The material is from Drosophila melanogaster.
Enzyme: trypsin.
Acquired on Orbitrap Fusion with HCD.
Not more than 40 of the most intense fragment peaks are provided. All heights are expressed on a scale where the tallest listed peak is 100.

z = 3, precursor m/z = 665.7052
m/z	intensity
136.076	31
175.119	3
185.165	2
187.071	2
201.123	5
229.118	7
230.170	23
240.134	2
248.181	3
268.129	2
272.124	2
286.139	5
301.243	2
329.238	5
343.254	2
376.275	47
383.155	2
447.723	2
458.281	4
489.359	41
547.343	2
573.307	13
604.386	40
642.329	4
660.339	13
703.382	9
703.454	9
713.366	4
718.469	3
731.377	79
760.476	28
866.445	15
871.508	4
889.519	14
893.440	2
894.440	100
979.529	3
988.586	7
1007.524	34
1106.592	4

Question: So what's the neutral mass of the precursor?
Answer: The expression (m/z − 1.00728) × 3 evaluates to 1994.094 Da.

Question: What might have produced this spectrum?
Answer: (+229.16)-VEDSAYIVEGVDIK(+229.16) (99%)

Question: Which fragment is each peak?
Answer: {"376.275": "y1", "489.359": "y2", "604.386": "y3", "703.454": "y4", "760.476": "y5", "889.519": "y6", "988.586": "y7", "329.238": "b1", "458.281": "b2", "573.307": "b3", "660.339": "b4", "731.377": "b5", "894.440": "b6", "1007.524": "b7", "1106.592": "b8", "871.508": "y6-H2O", "642.329": "b4-H2O", "713.366": "b5-H2O", "301.243": "a1", "703.382": "a5", "866.445": "a6", "979.529": "a7", "187.071": "int(EG)", "201.123": "int(VE-CO)", "229.118": "int(VE)", "268.129": "int(VEG-H2O)", "272.124": "int(GVD)", "286.139": "int(VEG)", "136.076": "imm Y", "230.170": "intact tag"}

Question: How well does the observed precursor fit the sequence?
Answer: The deviation from the calculated m/z of 665.7065 is -2.0 ppm.

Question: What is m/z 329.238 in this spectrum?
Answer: m/z 329.238, ion b1, the first residue (V), charge 1+.

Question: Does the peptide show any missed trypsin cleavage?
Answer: None were missed.